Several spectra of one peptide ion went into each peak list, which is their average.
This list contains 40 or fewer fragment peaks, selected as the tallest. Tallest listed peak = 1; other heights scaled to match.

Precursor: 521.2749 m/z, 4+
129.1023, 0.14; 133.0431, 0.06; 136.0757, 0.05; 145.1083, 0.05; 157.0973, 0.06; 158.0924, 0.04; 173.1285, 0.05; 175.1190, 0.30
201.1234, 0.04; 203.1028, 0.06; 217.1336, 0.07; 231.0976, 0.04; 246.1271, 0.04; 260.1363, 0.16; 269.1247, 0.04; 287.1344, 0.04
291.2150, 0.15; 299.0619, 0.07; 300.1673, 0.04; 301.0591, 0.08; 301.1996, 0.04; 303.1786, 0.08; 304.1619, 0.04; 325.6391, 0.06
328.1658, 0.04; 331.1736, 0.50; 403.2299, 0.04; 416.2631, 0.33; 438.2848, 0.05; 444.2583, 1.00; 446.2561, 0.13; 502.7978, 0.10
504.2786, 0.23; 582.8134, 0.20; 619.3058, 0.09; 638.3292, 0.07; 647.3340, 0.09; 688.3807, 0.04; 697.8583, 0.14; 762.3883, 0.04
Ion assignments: y1 +R 175.1190, y2 +E 304.1619, y3 +V 403.2299, y4 +T 504.2786, y5 +D 619.3058, y6^2+ +K[+144.1021] 446.2561, y7^2+ +L 502.7978, y8^2+ +C[+57.0215] 582.8134, y9^2+ +E 647.3340, y10^2+ +T 697.8583, b1 +[+144.1021]-D 260.1363, b2 +A 331.1736, b3 +L 444.2583, b5 +PF 688.3807, y1-17 158.0924, y2-17 287.1344, y9-18^2+ 638.3292, y11-18^2+ 762.3883, a2 303.1786, a3 416.2631, TV-28 internal 173.1285, TV internal 201.1234, TE-28 internal 203.1028, TE internal 231.0976, imm(C(cam)) 133.0431, tag ion 145.1083
Proposed sequence: [+144.1021]-DALPFTEC[+57.0215]LK[+144.1021]DTVER - 99%
Elemental formula: C85[13C]6H148N22[15N]2O29S
Bond coverage: 13 of 14
Residues whose order the peaks leave open: P4-F5

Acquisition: This one is from Plasmodium falciparum. Fragmentation was carried out by HCD.